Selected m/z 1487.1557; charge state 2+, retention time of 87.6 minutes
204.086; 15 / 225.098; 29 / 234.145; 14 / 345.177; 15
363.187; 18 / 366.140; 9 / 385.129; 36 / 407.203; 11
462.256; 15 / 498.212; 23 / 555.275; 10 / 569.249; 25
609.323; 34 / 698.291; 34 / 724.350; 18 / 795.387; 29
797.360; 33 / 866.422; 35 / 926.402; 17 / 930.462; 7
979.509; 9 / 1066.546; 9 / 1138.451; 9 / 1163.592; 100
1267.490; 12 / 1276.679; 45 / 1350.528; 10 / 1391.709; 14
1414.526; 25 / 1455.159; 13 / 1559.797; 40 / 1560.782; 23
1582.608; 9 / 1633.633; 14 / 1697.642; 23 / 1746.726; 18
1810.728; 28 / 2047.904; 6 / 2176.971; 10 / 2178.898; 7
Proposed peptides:
- SHC[Carbamidomethyl]IAEVEN[Ammonia-loss]DEM[Oxidation]PADLPSLAADFVESK (confidence 75%)
Fragment annotation: b2 = 225.098; y2 = 234.145; y3-H2O = 345.177; y3 = 363.187; b3 = 385.129; y4 = 462.256; b4 = 498.212; int(PSLAAD) = 555.275; b5 = 569.249; y5 = 609.323; b6 = 698.291; y6 = 724.350; y7 = 795.387; b7 = 797.360; y8 = 866.422; b8 = 926.402; y9 = 979.509; y10 = 1066.546; b10 = 1138.451; y11 = 1163.592; b11 = 1267.490; y12 = 1276.679; b12-CH4SO = 1350.528; y13 = 1391.709; b12 = 1414.526; precursor-CH4SO 2+ = 1455.159; y15 = 1559.797; b14 = 1582.608; b15-CH4SO = 1633.633; b15 = 1697.642; b16-CH4SO = 1746.726; b16 = 1810.728; y19 = 2047.904; y20 = 2176.971

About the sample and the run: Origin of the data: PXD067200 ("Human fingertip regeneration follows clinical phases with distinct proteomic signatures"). The sample originates from Homo sapiens. The sample: material: wound fluid; clinical group: fingertip amputation wound; treatment: silicone finger cap. Digest: trypsin. The spectra were recorded on Q Exactive HF.